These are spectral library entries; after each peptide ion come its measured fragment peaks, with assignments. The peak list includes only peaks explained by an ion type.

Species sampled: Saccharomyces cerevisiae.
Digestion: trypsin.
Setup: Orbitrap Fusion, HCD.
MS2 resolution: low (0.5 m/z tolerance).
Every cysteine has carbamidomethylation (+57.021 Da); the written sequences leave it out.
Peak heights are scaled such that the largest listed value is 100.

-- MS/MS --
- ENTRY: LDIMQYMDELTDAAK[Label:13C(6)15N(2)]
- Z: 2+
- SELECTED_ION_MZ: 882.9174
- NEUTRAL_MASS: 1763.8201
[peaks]
    342.18	100 = b3
    1001.43	84 = y9
    1164.47	69 = y10
    229.07	68 = b2
    870.35	50 = y8
    513.21	42 = y5
    1165.49	35 = y10 M+1
    1002.45	33 = y9 M+1
    201.00	31 = a2
    755.33	25 = y7
    412.19	21 = y4
    226.11	21 = y2
    871.38	19 = y8 M+1
    626.30	18 = y6
    297.17	18 = y3
    473.24	18 = b4
    136.03	15 = Imm-Y
    514.27	15 = y5 M+1
    601.23	14 = b5
    314.12	14 = a3
    155.08	13 = y1
    211.08	12 = b2-H2O
    764.31	10 = b6
How sure: secure, 99%

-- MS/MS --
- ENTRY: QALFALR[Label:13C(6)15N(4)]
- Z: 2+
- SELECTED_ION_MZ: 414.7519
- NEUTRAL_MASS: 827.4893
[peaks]
    185.07	100 = y1
    405.85	89 = parent-H2O 2+
    516.29	76 = y4
    120.05	65 = Imm-F
    629.39	63 = y5
    369.19	61 = y3
    182.09	32 = b2-H2O
    298.15	23 = y2
    517.26	21 = y4 M+1
    630.36	17 = y5 M+1
    280.11	14 = y2-H2O
    172.00	13 = a2
    700.42	11 = y6
    370.21	11 = y3 M+1
    296.08	10 = b3-NH3
    200.01	10 = b2
    258.61	9 = y4 2+
    295.14	8 = b3-H2O
    498.28	7 = y4-H2O
    167.09	7 = y1-H2O
    513.26	6 = b5-H2O
    443.15	5 = b4-NH3
    313.22	4 = b3
    701.40	4 = y6 M+1
How sure: secure, 99%

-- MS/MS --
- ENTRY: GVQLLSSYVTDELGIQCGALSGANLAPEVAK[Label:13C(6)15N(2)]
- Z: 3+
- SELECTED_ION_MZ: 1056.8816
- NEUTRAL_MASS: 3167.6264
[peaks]
    551.28	100 = y5
    1064.55	42 = y11
    622.32	36 = y6
    285.12	36 = b3
    398.13	34 = b4
    552.26	34 = y5 M+1
    1065.53	31 = y11 M+1
    977.54	26 = y10
    849.39	22 = y8
    511.28	20 = b5
    226.10	16 = y2
    623.44	15 = y6 M+1
    155.04	15 = y1
    325.13	15 = y3
    136.06	13 = Imm-Y
    598.29	12 = b6
    129.02	11 = a2
    947.48	11 = b9
    685.33	10 = b7
    850.41	9 = y8 M+1
    157.04	9 = b2
    920.50	9 = y9
    667.39	8 = b7-H2O
    1177.59	8 = y12
    797.48	8 = y16 2+
    474.21	8 = b9 2+
    929.48	8 = b9-H2O
How sure: secure, 99%

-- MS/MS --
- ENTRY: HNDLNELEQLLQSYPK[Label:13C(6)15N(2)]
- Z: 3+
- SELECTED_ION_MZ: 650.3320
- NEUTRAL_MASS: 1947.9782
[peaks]
    723.28	100 = b6
    252.13	66 = y2 or b2
    743.39	58 = y6
    483.49	47 = b8 2+
    836.35	45 = b7
    136.00	44 = Imm-Y
    594.22	38 = b5
    362.28	33 = b6 2+
    724.28	32 = b6 M+1
    630.26	30 = y5
    418.83	29 = b7 2+
    502.20	23 = y4
    744.42	23 = y6 M+1
    480.28	23 = b4
    984.53	20 = y8
    856.48	20 = y7
    415.22	19 = y3
    965.46	19 = b8
    837.42	19 = b7 M+1
    155.06	18 = y1
    234.15	17 = y2-H2O or b2-H2O
    1093.47	17 = b9
    1113.47	16 = y9
    1094.41	15 = b9 M+1
    595.12	14 = b5 M+1
    985.54	14 = y8 M+1
    1114.55	13 = y9 M+1
    631.29	13 = y5 M+1
    547.26	13 = b9 2+
How sure: secure, 99%